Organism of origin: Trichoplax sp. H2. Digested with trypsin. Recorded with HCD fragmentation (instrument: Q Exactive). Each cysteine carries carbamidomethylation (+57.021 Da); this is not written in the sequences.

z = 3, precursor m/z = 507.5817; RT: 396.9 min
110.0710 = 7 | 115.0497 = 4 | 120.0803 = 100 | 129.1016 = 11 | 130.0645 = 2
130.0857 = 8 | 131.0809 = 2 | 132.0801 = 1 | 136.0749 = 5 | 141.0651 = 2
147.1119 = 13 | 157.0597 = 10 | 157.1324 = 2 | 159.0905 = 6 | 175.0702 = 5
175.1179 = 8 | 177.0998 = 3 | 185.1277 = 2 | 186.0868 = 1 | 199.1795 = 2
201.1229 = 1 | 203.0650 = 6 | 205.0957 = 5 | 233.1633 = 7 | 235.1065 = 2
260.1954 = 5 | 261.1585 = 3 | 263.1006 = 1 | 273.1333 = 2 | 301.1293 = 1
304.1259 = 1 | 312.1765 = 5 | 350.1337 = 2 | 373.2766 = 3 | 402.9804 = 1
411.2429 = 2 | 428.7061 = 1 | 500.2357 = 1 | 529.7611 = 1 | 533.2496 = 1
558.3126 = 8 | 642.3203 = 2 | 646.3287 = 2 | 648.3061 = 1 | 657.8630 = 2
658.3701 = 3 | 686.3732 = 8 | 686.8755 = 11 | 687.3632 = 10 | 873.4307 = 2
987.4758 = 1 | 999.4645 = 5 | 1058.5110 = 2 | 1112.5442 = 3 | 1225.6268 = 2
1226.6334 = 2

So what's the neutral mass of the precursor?
1519.723 Da, the result of (m/z minus 1.00728) times 3.

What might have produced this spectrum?
SDFLANWEFVHR
Confidence: confident

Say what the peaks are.
175.1179 y1
312.1765 y2
411.2429 y3
558.3126 y4
687.3632 y5
873.4307 y6
987.4758 y7
1058.5110 y8
529.7611 y8++
203.0650 b2
350.1337 b3
428.7061 y6-NH3++
175.0702 a2
157.1324 LA-CO internal
185.1277 LA internal
186.0868 AN internal
233.1633 FL-CO internal
235.1065 DF-CO internal
261.1585 FL internal
263.1006 DF internal
273.1333 NW-CO internal
301.1293 NW internal
110.0710 Imm-H
120.0803 Imm-F
159.0905 Imm-W

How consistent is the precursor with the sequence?
We calculate m/z 507.5809, so the error is +1.6 ppm.

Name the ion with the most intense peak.
What appears at m/z 120.0803 is Imm-F, namely the immonium ion of phenylalanine.

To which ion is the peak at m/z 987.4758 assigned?
m/z 987.4758 is labelled y7, which refers to the last 7 residues (NWEFVHR), charge 1+.